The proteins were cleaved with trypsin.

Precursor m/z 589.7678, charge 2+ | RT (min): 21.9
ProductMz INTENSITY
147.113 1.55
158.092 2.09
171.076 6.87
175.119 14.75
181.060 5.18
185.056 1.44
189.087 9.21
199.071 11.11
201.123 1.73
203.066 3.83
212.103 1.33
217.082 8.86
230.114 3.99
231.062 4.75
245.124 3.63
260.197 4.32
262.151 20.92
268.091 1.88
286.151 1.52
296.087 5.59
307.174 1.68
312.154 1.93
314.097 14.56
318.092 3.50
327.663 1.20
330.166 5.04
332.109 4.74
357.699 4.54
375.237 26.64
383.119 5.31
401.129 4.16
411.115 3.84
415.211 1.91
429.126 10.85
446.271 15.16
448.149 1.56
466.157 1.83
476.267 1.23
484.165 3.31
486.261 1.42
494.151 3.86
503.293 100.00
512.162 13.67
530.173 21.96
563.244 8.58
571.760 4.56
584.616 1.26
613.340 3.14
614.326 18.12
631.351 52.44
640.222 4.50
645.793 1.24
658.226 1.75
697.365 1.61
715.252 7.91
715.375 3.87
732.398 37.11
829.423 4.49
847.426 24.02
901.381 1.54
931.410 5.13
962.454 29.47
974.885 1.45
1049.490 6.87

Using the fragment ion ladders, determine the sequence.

Precursor: m/z 589.7678; charge: 2+; neutral mass: 1177.521 Da.

Reading the y ions from the C-terminus, with water plus a proton (19.018) as the start:
y1 175.119: +156.101 = R
y2 262.151: +87.032 = S
y3 375.237: +113.086 = L/I
y4 446.271: +71.034 = A
y5 503.293: +57.022 = G
y6 631.351: +128.058 = Q
y7 732.398: +101.047 = T
y8 847.426: +115.028 = D
y9 962.454: +115.028 = D
y10 1049.490: +87.036 = S
Whole peptide (MH+) minus the last y ion: 129.04 = E

b ladder as read from the N-terminus, with a proton (1.007) as the base:
b2 217.082: +216.075 = a mass that would fit C + L/I, or D + T, or E + S
b3 332.109: +115.027 = D

The matched peptide is ESDDTQGALSR, calculated mass 1177.521 Da. Telling L from I takes more than these masses.

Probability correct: 99%
Fragment matches: y1-NH3 at 158.092, y1 at 175.119, internal-SD-H2O at 185.056, a2 at 189.087, b2-H2O at 199.071, internal-LS at 201.123, internal-SD at 203.066, internal-TQ-H2O at 212.103, b2 at 217.082, internal-TQ at 230.114, internal-DD at 231.062, y2-NH3 at 245.124, y2 at 262.151, y6-H2O^2 at 307.174, b3-H2O at 314.097, internal-SDD at 318.092, b3 at 332.109, y7-H2O^2 at 357.699, y3 at 375.237, y8-H2O^2 at 415.211, b4-H2O at 429.126, y4 at 446.271, y5 at 503.293, b5-H2O at 530.173, y6-H2O at 613.340, y6-NH3 at 614.326, y6 at 631.351, b6-H2O at 658.226, b7-H2O at 715.252, y7-NH3 at 715.375, y7 at 732.398, y8-H2O at 829.423, y8 at 847.426, y9 at 962.454, y10 at 1049.490